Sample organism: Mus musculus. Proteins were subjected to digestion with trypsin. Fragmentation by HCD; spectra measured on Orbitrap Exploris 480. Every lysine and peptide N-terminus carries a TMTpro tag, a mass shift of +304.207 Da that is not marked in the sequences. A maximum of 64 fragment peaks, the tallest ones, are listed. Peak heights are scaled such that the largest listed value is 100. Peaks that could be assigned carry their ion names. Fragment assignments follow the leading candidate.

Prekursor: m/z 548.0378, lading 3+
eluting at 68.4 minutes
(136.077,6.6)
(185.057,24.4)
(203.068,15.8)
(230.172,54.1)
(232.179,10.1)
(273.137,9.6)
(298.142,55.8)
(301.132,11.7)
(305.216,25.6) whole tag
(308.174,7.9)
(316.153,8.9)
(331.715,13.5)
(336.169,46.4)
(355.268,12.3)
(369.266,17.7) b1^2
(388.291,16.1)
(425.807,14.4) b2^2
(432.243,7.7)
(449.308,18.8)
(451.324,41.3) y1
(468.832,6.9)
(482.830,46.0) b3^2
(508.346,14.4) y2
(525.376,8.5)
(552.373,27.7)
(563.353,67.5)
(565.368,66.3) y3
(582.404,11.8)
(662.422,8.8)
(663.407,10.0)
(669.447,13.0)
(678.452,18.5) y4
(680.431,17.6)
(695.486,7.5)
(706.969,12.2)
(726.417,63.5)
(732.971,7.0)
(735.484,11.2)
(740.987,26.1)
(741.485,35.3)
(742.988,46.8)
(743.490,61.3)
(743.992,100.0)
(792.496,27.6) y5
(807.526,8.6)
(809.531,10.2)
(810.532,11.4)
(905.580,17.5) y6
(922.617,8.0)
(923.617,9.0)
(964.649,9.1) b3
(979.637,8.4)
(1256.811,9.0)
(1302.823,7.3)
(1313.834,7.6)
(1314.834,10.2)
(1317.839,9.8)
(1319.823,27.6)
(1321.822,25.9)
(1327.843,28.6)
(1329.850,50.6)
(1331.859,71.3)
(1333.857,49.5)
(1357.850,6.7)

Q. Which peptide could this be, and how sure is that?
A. KLNIGGK
Probability correct: 0.99

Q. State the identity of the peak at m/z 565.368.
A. m/z 565.368 corresponds to y3, i.e. the last 3 residues (GGK), charge 1+.

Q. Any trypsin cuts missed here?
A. Missed cleavage count: 1; located after K1.

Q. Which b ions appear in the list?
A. b1, b2 and b3.

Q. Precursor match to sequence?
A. Theoretical m/z = 548.0326, thus error = +9.5 ppm.